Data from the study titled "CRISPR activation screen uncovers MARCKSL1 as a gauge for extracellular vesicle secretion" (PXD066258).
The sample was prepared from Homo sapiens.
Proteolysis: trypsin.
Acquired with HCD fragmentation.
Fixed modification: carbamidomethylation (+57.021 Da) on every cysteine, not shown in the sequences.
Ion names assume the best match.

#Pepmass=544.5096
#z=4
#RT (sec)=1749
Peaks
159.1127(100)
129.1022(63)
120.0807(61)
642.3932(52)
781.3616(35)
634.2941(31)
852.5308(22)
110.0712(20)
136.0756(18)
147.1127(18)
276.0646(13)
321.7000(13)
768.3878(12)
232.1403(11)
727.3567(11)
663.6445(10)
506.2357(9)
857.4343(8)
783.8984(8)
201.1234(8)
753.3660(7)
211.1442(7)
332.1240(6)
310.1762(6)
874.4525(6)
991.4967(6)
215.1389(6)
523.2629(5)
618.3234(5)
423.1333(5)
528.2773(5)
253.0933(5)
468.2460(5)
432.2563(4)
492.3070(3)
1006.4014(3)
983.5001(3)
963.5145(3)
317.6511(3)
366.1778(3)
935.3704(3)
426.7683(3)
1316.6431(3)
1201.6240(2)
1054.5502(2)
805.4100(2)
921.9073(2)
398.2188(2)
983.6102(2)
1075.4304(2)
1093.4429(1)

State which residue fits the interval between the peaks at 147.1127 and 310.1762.
The gap is 163.0635, which matches tyrosine (Y), residue mass 163.0633.

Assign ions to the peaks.
y1 +K = 147.1127, y2 +Y = 310.1762, y6 = 768.3878, y9 +ASK = 1054.5502, y10 +F = 1201.6240, y11 +D = 1316.6431, y12 2+ +H = 727.3567, y13 2+ +L = 783.8984, y14 2+ +F = 857.4343, y16 3+ +DC = 663.6445, y1-H2O = 129.1022, a2 = 159.1127, int(HD) = 253.0933, int(DC) = 276.0646, int(LHD) = 366.1778, int(FLH) = 398.2188, int(DCF) = 423.1333, immonium H = 110.0712, immonium F = 120.0807, immonium Y = 136.0756

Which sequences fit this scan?
SVDCFLHDFASKSENKYK
Confidence: very strong

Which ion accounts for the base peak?
m/z 159.1127 is labelled a2, which refers to the first 2 residues (SV), charge 1+, minus CO.

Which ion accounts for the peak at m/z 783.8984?
m/z 783.8984 is identified as y13 2+, representing the last 13 residues (LHDFASKSENKYK), charge 2+.

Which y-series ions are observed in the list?
y1, y2, y6, y9, y10, y11, y12, y13, y14 and y16.

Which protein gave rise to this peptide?
Syntaxin-binding protein 3 (STXBP3, O00186), residues 87 to 104.